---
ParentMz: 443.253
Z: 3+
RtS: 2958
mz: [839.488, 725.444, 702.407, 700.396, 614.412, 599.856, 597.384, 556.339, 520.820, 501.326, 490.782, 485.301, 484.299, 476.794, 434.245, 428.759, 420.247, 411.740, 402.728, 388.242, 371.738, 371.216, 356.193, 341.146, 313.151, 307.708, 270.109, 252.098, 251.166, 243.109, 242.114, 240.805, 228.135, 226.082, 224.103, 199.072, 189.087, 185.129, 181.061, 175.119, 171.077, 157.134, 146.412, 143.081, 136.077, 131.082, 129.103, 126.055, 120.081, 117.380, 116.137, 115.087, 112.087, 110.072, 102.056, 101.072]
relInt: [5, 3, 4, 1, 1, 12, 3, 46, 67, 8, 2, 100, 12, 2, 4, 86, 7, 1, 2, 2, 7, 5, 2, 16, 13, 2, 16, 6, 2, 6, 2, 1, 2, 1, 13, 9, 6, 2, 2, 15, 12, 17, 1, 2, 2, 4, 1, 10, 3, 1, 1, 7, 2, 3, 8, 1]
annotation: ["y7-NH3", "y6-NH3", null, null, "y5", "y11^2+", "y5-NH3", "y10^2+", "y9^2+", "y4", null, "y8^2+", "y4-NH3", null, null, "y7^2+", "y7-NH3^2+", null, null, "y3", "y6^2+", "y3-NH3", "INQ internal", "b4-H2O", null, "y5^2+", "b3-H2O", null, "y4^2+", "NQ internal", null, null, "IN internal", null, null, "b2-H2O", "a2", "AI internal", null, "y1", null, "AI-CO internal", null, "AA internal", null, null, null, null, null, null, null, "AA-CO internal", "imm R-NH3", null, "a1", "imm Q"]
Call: ESAAINQILGRR
Reliability: 0.99
Matched intensity: 84%
Observed mass: 1326.737 Da
Order taken from the database: G10-R11

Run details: The sample is from Homo sapiens. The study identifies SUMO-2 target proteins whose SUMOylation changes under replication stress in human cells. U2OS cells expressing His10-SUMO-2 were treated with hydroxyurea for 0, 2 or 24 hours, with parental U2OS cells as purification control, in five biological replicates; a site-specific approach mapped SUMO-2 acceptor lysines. Sample details: strain: U2OS; extract: His10-SUMO-2 conjugate purification (denaturing). The peptides result from digestion with trypsin. For these spectra the fragmentation method was HCD.